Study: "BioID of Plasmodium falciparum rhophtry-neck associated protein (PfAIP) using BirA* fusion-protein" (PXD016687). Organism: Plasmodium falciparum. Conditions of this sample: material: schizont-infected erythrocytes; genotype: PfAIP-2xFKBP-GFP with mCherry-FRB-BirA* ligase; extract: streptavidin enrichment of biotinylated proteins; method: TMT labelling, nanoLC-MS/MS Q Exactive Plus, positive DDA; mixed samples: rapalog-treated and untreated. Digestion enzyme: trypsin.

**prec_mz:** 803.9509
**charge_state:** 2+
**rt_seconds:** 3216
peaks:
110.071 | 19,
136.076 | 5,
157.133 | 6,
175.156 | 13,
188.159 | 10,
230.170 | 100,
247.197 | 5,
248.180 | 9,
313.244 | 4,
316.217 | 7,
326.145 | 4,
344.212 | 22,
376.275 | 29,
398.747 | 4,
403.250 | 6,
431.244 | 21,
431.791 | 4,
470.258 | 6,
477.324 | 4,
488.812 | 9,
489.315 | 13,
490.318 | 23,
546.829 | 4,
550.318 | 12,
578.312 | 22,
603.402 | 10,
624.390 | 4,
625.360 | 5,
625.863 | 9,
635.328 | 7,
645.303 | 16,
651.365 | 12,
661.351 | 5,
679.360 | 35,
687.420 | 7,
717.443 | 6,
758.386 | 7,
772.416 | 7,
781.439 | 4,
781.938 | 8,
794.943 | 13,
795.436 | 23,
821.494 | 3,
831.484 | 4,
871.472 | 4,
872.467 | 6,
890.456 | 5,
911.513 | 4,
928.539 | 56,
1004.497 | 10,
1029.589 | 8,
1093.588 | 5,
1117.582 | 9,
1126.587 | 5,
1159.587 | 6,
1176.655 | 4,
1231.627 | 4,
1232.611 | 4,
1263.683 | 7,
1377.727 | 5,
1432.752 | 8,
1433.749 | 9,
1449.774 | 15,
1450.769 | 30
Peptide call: [TMT6plex]-NSFTPNNLNK[TMT6plex]
Confidence in the match: 99%
Formula: C65[13C]8H117N17[15N]2O21 | Calculated monoisotopic mass: 1605.8881 Da | Precursor error: -0.5 ppm | Explained intensity: 61% | Bonds covered: 9 of 9 | Source protein: Uncharacterized protein (PF3D7_1036900, A0A143ZYL5) | Location: 113-122 | Species: Plasmodium falciparum | Order not shown by the fragments: none
Fragment matches:
| m/z | ion |
|---|---|
| 230.170 | whole tag |
| 316.217 | a1 |
| 326.145 | internal PNN |
| 344.212 | b1 |
| 376.275 | y1 |
| 403.250 | a2 |
| 431.244 | b2 |
| 490.318 | y2 |
| 550.318 | a3 |
| 578.312 | b3 |
| 603.402 | y3 |
| 651.365 | a4 |
| 661.351 | b4-H2O |
| 679.360 | b4 |
| 717.443 | y4 |
| 794.943 | parent-H2O++ |
| 795.436 | parent-NH3++ |
| 831.484 | y5 |
| 890.456 | b6 |
| 911.513 | y6-NH3 |
| 928.539 | y6 |
| 1004.497 | b7 |
| 1029.589 | y7 |
| 1117.582 | b8 |
| 1176.655 | y8 |
| 1231.627 | b9 |
| 1263.683 | y9 |